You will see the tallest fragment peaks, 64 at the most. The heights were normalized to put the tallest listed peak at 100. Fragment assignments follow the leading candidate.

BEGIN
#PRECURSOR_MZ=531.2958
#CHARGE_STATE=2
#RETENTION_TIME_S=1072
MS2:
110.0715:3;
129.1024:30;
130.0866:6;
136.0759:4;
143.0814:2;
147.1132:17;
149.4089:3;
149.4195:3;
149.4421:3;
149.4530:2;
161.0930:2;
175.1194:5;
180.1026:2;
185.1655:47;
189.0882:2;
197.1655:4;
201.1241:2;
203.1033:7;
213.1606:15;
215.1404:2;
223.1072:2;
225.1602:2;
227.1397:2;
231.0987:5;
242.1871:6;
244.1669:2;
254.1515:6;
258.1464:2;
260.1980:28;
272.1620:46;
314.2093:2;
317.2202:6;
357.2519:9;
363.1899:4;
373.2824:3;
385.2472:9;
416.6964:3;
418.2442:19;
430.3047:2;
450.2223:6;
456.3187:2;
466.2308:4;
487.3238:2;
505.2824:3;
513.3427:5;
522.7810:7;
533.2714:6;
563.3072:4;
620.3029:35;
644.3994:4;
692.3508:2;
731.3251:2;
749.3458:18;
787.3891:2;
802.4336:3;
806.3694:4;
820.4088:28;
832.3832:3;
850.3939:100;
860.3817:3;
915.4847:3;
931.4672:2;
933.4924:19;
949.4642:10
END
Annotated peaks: {"147.1132": "y1 +K", "363.1899": "y3 +SE", "450.2223": "y4 +S", "563.3072": "y5 +I", "692.3508": "y6 +E", "820.4088": "y8 +GA", "933.4924": "y9 +L", "242.1871": "b2 +KL", "915.4847": "b9", "129.1024": "y1-18", "130.0866": "y1-17", "258.1464": "y2-18", "225.1602": "b2-17", "522.7810": "p-17^2+"}
Peptide call: KLGAEISSEK [99%]
PTMs: none
Molecular formula: C45H80N12O17
Calculated mass: 1060.5764 Da
Precursor mass error: +0.6 ppm
Intensity explained: 22%
Cleavages seen: 7 of 9
Source protein: Eukaryotic translation initiation factor 3 subunit M (eIF3m, Q7JVI3)
Location: 25-34
Organism: Drosophila melanogaster
Looks chimeric with: LVTESDGSVR [z=2] - y1 175.1194, b2 213.1606, b3 314.2093, y4 418.2442, y5 533.2714, y6 620.3029, y7 749.3458, y8 850.3939, y9 949.4642

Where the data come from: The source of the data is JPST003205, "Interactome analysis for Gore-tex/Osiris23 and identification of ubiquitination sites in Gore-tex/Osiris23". Sample origin: Drosophila melanogaster. The sample: strain: Schneider 2 (S2) cells; material: cultured cells; medium: Sf-900II serum-free medium. The protease used was trypsin.